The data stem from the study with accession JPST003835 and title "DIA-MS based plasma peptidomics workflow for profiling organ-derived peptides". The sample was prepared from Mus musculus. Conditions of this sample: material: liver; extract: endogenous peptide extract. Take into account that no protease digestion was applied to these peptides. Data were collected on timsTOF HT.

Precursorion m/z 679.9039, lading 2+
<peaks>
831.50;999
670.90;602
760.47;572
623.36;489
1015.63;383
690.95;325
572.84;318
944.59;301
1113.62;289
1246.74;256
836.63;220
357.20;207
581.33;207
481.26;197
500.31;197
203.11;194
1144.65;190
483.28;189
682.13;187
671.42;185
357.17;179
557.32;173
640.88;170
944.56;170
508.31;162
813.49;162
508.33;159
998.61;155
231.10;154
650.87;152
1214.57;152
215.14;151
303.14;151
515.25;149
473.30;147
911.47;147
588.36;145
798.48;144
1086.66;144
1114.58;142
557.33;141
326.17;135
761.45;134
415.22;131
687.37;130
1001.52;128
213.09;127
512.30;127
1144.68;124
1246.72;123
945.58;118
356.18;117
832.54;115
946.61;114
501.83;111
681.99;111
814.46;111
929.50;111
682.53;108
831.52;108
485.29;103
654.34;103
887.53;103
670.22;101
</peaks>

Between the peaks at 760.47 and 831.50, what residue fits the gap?
Here the gap is 71.03, a match for alanine (A) with its residue mass of 71.04.

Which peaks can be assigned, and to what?
760.47 -> y7, 831.50 -> y8 +A, 944.59 -> y9 +I, 1015.63 -> y10 +A, 508.31 -> y10++, 1144.68 -> y11 +E, 572.84 -> y11++, 623.36 -> y12++ +T, 415.22 -> b4, 929.50 -> b9, 1113.62 -> b11 +AL, 557.32 -> b11++, 813.49 -> y8-H2O, 814.46 -> y8-NH3, 998.61 -> y10-NH3, 326.17 -> b3-H2O, 581.33 -> b6-H2O, 670.90 -> precursor-H2O++

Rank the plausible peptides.
LTEAIASSRALVK
Match probability: 99%

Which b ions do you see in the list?
b4, b9 and b11.